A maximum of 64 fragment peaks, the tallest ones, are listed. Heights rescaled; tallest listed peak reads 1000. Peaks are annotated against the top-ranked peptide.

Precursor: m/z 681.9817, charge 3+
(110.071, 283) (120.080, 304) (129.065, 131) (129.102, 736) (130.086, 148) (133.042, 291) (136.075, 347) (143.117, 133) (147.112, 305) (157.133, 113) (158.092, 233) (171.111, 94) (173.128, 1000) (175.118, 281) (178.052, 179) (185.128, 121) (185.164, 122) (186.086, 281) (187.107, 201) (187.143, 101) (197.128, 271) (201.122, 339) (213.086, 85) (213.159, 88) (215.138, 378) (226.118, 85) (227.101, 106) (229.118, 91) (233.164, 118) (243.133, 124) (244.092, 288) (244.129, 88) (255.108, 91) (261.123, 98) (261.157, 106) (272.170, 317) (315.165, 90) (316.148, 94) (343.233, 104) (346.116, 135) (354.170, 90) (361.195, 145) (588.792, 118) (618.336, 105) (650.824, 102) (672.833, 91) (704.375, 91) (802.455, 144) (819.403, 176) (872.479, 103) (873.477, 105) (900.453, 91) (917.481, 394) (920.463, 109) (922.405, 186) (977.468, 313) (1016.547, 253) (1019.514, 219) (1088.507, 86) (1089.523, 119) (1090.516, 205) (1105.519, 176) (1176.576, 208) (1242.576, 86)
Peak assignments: 110.071 [imm(H)], 158.092 [y1-17], 173.128 [a2], 175.118 [y1], 201.122 [b2], 226.118 [internal GSV-18], 229.118 [y4-17^2+], 244.129 [internal GSV], 316.148 [b3], 922.405 [y16^2+], 977.468 [y9], 1088.507 [y10-17], 1105.519 [y10], 1242.576 [y11]
Potential peptides:
1. TVDVEEEHQGSVMEELGR | very likely, 90%
Mods: none | Calculated mass: 2042.9215 Da | Mass error: +0.9 ppm | Intensity explained: 27% | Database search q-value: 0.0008 | Specificity: one end was not made by the enzyme

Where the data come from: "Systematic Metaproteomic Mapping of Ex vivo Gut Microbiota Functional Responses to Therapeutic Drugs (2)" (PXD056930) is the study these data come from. Experimental condition: organism: human gut metagenome; material: feces (ex vivo cultured gut microbiota). The digestion used trypsin. For these measurements the instrument was Orbitrap Exploris 480 and fragmentation was done by HCD.